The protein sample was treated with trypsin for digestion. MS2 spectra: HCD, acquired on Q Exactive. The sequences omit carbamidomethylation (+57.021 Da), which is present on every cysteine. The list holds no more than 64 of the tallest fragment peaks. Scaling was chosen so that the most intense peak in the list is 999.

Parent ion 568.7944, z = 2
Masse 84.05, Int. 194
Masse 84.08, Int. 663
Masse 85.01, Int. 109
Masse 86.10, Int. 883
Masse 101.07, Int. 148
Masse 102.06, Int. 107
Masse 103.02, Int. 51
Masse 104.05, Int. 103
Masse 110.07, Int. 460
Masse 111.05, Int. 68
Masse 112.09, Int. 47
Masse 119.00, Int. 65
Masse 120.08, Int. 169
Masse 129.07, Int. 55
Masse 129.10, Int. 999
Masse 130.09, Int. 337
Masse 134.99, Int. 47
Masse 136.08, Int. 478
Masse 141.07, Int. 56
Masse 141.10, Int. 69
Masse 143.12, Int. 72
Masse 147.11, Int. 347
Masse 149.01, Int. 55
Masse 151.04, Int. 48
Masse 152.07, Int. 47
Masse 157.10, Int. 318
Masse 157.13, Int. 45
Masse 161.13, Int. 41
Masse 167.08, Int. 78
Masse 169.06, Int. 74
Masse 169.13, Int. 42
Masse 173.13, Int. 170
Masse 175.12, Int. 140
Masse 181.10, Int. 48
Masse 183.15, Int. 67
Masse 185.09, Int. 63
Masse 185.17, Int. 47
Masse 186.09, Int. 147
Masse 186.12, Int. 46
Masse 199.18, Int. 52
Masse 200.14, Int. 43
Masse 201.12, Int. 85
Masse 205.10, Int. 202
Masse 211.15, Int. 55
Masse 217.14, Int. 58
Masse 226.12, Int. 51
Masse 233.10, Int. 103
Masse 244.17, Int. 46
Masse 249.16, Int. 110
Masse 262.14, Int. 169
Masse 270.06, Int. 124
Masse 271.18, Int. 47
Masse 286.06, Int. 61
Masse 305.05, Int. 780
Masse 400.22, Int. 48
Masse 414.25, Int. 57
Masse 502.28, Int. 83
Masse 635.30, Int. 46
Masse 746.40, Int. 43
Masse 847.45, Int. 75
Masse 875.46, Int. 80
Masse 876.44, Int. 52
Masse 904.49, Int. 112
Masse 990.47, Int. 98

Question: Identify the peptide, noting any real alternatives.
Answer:
1. TMIRPFEDK (0.99)

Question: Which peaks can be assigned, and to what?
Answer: 147.11 [y1] | 262.14 [y2] | 635.30 [y5] | 904.49 [y7] | 233.10 [b2] | 502.28 [b4] | 746.40 [b6] | 875.46 [b7] | 990.47 [b8] | 129.10 [y1-H2O] | 130.09 [y1-NH3] | 205.10 [a2] | 847.45 [a7] | 84.05 [immonium E-H2O] | 84.08 [immonium K-NH3] | 86.10 [immonium L/I] | 102.06 [immonium E] | 104.05 [immonium M] | 112.09 [immonium R-NH3] | 120.08 [immonium F]

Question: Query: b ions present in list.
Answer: b2, b4, b6, b7 and b8.

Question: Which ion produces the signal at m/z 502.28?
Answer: m/z 502.28 is labelled b4, which refers to the first 4 residues (TMIR), charge 1+.